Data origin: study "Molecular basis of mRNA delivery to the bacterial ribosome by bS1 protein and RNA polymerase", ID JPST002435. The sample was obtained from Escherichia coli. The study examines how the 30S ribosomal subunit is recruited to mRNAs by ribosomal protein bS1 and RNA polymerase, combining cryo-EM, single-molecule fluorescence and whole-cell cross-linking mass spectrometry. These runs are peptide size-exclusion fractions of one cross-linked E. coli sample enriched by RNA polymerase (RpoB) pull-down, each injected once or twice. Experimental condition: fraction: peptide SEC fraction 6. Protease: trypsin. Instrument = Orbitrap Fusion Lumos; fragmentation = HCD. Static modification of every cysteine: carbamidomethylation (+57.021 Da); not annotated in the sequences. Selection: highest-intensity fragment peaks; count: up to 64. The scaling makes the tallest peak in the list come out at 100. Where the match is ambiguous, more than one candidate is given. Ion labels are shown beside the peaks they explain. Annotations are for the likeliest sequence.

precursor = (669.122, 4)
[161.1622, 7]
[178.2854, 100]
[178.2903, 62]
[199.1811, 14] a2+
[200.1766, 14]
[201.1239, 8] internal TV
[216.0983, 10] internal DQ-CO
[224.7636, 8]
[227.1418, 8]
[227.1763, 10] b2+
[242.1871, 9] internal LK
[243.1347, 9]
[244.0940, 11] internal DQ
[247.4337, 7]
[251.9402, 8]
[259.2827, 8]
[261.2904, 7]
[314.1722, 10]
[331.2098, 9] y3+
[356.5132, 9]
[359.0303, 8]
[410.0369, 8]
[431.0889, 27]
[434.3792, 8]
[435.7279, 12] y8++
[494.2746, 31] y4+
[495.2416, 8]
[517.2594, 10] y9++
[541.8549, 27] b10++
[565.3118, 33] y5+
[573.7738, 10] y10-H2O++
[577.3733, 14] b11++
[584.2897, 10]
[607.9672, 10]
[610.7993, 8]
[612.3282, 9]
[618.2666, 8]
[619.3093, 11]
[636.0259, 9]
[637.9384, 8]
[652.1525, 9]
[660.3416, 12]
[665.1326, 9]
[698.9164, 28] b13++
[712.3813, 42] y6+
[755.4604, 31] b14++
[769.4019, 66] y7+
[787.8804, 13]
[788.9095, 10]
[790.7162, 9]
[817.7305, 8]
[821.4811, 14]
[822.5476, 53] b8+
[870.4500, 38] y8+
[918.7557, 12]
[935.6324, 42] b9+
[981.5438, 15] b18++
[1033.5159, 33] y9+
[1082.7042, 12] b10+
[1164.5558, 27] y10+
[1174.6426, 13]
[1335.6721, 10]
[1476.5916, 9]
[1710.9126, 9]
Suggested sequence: ILGLKPTVIFADQIMYTGFAYAAR[Methyl]
How sure: probable
PTMs: methylation on R24
Monoisotopic mass: 2672.4400 Da
Explained intensity: 53%
Cleavages seen: 14 of 23
Species: Escherichia coli
Neutral mass: 2672.459 Da